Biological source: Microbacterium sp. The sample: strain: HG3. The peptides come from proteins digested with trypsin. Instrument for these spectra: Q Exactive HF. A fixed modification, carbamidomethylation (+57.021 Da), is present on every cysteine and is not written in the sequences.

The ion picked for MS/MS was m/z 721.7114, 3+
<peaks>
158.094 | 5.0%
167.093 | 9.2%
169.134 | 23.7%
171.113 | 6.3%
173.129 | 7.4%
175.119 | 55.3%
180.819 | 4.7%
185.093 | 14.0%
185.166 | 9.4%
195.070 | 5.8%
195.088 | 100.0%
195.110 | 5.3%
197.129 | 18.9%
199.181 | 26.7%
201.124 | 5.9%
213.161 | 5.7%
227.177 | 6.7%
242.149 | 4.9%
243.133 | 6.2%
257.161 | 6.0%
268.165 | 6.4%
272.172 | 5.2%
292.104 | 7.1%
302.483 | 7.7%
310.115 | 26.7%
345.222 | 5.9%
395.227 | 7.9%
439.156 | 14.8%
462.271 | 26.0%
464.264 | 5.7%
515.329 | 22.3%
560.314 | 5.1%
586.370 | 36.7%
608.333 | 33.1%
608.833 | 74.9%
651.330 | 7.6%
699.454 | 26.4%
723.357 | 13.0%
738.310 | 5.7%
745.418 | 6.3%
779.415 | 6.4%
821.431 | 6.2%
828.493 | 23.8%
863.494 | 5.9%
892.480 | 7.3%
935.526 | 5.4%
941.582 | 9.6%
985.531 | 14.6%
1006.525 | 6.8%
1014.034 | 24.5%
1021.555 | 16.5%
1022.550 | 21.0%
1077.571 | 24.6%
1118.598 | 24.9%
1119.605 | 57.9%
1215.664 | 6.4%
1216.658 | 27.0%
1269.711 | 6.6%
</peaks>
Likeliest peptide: HGDELADRAGAELELAGIAVR [99%]
PTMs: none | Mass error: +2.0 ppm | Matched intensity: 38% | Order not shown by the fragments: H1-G2, L5-D7, A9-E12, G17-I18, A19-V20
Matched peaks: b2+ = 195.09, y1+ = 175.12, y6+ = 586.37, b3+ = 310.12, y7+ = 699.45, y8+ = 828.49, y5+ = 515.33, b4+ = 439.16, y9+ = 941.58, a2+ = 167.09, b3-H2O+ = 292.10, y13+ = 1269.71, y2-NH3+ = 257.16, y3+ = 345.22, b7+ = 738.31, y1-NH3+ = 158.09, int. LAG = 242.15